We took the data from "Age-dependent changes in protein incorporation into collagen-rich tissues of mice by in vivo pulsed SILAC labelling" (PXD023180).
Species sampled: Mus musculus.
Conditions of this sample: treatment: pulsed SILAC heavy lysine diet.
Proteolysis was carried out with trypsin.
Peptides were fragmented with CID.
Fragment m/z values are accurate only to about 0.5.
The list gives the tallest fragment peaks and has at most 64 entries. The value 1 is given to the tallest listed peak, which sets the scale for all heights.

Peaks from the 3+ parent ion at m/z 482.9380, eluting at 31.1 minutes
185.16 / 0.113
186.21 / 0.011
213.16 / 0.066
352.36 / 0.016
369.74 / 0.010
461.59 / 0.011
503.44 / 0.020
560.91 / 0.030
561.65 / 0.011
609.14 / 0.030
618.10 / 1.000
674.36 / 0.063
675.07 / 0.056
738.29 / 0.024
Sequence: VINDFVEK[+6.0201]GTQGK[+6.0201]
Probability correct: 90%
Other contenders: none close
Mods: a heavy SILAC label on K8 and a heavy SILAC label on K13
Elemental formula: C51[13C]12H103N17O21
Calculated mass: 1445.7917 Da
Error: +0.3 ppm
Matched intensity: 87%
Bond coverage: 3 of 12
Peaks accounted for:
185.16 / 0.113 (a2)
186.21 / 0.011 (?)
213.16 / 0.066 (b2)
352.36 / 0.016 (?)
369.74 / 0.010 (?)
461.59 / 0.011 (?)
503.44 / 0.020 (?)
560.91 / 0.030 (y10^2)
561.65 / 0.011 (?)
609.14 / 0.030 (?)
618.10 / 1.000 (y11^2)
674.36 / 0.063 (y12^2)
675.07 / 0.056 (?)
738.29 / 0.024 (?)